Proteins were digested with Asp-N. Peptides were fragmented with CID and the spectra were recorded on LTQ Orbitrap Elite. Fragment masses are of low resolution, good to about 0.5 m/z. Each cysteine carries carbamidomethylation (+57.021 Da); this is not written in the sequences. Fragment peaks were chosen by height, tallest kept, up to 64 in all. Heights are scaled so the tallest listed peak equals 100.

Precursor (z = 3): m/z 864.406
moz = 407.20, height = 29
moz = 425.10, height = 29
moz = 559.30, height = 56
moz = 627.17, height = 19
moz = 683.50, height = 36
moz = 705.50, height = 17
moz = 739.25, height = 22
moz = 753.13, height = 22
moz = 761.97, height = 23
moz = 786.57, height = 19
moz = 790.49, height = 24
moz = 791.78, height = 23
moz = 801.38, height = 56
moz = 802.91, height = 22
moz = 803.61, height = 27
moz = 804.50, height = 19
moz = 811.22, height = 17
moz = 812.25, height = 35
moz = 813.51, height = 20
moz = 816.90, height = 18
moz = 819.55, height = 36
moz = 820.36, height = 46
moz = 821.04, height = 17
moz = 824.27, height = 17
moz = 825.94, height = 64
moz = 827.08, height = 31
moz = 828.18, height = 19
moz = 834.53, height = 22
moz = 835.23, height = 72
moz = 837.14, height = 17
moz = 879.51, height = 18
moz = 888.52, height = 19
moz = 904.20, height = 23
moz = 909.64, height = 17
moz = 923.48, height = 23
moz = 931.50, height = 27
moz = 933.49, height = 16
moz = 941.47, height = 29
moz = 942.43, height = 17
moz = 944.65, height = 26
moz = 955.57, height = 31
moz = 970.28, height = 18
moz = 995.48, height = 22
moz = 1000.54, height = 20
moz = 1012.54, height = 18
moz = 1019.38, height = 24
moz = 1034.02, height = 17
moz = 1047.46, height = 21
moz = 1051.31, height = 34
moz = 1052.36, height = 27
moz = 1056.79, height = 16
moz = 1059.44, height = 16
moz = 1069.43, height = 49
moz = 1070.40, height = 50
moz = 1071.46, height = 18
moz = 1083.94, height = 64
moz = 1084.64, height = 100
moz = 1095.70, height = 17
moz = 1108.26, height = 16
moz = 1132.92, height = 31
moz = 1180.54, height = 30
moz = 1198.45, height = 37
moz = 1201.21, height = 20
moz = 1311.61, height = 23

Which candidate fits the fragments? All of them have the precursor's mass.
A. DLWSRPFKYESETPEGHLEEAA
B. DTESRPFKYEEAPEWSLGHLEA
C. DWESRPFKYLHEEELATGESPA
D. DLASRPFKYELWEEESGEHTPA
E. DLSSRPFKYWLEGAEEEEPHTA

Candidate E: DLSSRPFKYWLEGAEEEEPHTA. b and y ions matched to peaks: 3 for A, 3 for B, 3 for C, 4 for D and 18 for E.

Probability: 99%
Ion assignments: 425.10 = y4; 559.30 = b5; 683.50 = y6; 753.13 = b12-H2O++; 761.97 = b12++; 790.49 = b13++; 801.38 = b20+++; 812.25 = y7; 825.94 = b14++; 923.48 = y8-H2O; 931.50 = b8; 941.47 = y8; 942.43 = y8 isotope; 1012.54 = y9; 1019.38 = b17++; 1069.43 = y10; 1083.94 = b18++; 1132.92 = b19++; 1198.45 = y11; 1201.21 = b20++; 1311.61 = y12